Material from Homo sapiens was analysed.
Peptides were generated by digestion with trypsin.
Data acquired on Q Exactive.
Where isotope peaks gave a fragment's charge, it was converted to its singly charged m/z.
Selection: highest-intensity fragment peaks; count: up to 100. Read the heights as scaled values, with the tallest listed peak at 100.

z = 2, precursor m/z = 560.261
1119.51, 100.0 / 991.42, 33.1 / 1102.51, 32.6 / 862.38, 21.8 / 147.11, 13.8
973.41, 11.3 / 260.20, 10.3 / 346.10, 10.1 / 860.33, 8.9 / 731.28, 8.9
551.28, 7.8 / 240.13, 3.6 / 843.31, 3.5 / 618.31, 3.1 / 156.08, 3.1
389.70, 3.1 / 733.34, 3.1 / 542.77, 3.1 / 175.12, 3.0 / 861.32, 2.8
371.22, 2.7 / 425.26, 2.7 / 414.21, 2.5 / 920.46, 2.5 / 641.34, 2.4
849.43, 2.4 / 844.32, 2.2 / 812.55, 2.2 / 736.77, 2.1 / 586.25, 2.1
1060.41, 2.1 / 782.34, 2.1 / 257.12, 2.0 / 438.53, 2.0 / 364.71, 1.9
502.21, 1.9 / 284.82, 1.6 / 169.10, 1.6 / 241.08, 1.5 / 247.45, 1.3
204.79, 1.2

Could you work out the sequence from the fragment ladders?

In neutral form, the 2+ precursor at m/z 560.261 has a mass of 1118.507 Da.

y ladder, read from the C-terminal end, beginning with water plus a proton (19.018):
y1 147.11: +128.09 = K
y2 260.20: +113.09 = L/I
y? 618.31: +358.11 = residues left unassigned
y? 733.34: +115.03 = D
y? 862.38: +129.04 = E
y? 991.42: +129.04 = E
Step from the last y ion to MH+: 128.09 = K

b ladder as read from the N-terminus, with a proton (1.007) as the base:
b? 502.21: +501.20 = residues left unassigned
b? 731.28: +229.07 = a gap that fits D + N (order open)
b? 860.33: +129.05 = E
b? 973.41: +113.08 = L/I
(MH+ - H2O) less the final b ion: 128.09 = K

So far the sequence reads KEED(229.07 Da)ELK, with masses in place of the unread parts. L is written for L/I.

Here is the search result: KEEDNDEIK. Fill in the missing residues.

229.07 = ND (calculated 229.070)
Calculated mass 1118.509 Da; observed 1118.507 Da.

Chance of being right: 0.99
Assignments: 147.11 [y1] | 240.13 [b2-H2O] | 260.20 [y2] | 371.22 [y3-H2O] | 502.21 [b4] | 618.31 [y5] | 731.28 [b6] | 733.34 [y6] | 843.31 [b7-NH3] | 860.33 [b7] | 862.38 [y7] | 973.41 [b8] | 991.42 [y8] | 1119.51 [parent]